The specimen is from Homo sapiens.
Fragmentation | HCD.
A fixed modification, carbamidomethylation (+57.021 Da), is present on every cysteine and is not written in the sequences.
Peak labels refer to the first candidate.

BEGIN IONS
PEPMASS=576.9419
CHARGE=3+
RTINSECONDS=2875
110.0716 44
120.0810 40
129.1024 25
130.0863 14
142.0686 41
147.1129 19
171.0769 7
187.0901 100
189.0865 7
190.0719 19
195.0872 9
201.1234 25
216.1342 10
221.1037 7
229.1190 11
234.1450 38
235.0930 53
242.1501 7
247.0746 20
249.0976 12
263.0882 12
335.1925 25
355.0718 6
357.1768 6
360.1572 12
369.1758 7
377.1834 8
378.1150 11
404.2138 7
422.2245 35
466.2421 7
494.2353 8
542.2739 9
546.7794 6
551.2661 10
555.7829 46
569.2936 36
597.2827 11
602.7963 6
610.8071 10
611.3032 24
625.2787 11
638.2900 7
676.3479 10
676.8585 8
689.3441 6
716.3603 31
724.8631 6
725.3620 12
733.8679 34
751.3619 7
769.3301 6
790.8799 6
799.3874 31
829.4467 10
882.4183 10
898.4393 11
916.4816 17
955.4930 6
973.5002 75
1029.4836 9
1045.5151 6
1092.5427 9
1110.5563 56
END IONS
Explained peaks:
147.1129 y1 +K
234.1450 y2 +S
335.1925 y3 +T
422.2245 y4 +S
569.2936 y5 +F
716.3603 y6 +F
829.4467 y7 +L
916.4816 y8 +S
973.5002 y9 +G
1110.5563 y10 +H
555.7829 y10(2+)
676.3479 y12(2+) +LQ
733.8679 y13(2+) +D
799.3874 y14(2+) +M
263.0882 b2 +MM
378.1150 b3 +D
129.1024 y1-H2O
130.0863 y1-NH3
216.1342 y2-H2O
404.2138 y4-H2O
955.4930 y9-H2O
1092.5427 y10-H2O
546.7794 y10-H2O(2+)
610.8071 y11-H2O(2+)
611.3032 y11-NH3(2+)
724.8631 y13-H2O(2+)
790.8799 y14-NH3(2+)
235.0930 a2
171.0769 ST-H2O internal
189.0865 ST internal
195.0872 HG internal
201.1234 SL internal
229.1190 DL internal
242.1501 LQ internal
247.0746 MD internal
357.1768 DLQ internal
360.1572 MDL internal
494.2353 DLQH internal
110.0716 imm. H
120.0810 imm. F
Best candidate: MMDLQHGSLFFSTSK - 99%
Theoretical neutral mass: 1727.8011 Da
Mass error: +1.6 ppm
Share of listed intensity explained: 72%
Source protein: L-lactate dehydrogenase C chain (LDHC, P07864)
Location: 62-76
Species: Homo sapiens